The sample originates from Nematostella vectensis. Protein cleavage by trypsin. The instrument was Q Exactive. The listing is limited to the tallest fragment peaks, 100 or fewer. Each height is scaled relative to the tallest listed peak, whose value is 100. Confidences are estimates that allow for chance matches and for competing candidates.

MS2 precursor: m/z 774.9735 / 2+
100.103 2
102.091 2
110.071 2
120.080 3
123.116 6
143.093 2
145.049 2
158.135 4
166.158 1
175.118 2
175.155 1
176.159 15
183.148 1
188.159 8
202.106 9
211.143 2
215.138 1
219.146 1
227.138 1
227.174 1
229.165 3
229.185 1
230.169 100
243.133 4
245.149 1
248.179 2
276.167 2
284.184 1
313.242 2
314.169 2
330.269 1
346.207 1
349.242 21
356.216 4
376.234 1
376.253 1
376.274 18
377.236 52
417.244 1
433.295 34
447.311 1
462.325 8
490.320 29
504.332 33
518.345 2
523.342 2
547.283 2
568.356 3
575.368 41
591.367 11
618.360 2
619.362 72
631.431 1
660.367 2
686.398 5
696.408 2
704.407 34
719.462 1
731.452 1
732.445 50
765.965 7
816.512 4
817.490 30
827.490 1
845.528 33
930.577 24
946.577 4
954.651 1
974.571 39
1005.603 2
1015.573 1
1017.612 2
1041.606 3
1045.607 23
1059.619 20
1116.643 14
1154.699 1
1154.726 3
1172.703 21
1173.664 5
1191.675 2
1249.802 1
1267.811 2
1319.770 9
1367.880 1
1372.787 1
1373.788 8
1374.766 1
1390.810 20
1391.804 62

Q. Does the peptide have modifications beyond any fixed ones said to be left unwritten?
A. Yes, the peptide carries a TMT 6/10/11-plex tag on the N-terminus and a TMT 6/10/11-plex tag on K10.

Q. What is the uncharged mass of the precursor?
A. In daltons, 1547.932, from (m/z − 1.00728) × 2.

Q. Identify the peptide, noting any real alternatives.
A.
1. [TMT6plex]-FLELLEAAGK[TMT6plex], 0.99

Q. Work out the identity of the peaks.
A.
- 376.274: y1
- 433.295: y2
- 504.332: y3
- 575.368: y4
- 704.407: y5
- 817.490: y6
- 930.577: y7
- 1059.619: y8
- 1172.703: y9
- 377.236: b1
- 490.320: b2
- 619.362: b3
- 732.445: b4
- 845.528: b5
- 974.571: b6
- 1045.607: b7
- 1116.643: b8
- 1173.664: b9
- 686.398: y5-H2O
- 1041.606: y8-H2O
- 1154.699: y9-H2O
- 349.242: a1
- 462.325: a2
- 591.367: a3
- 946.577: a6
- 1017.612: a7
- 765.965: precursor-H2O^2
- 215.138: internal LE-CO
- 227.174: internal LL
- 243.133: internal LE
- 314.169: internal LEA
- 356.216: internal LEL
- 120.080: imm. F
- 230.169: cleaved tag

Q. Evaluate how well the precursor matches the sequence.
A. Since the calculated m/z is 774.9737, the error works out to -0.3 ppm.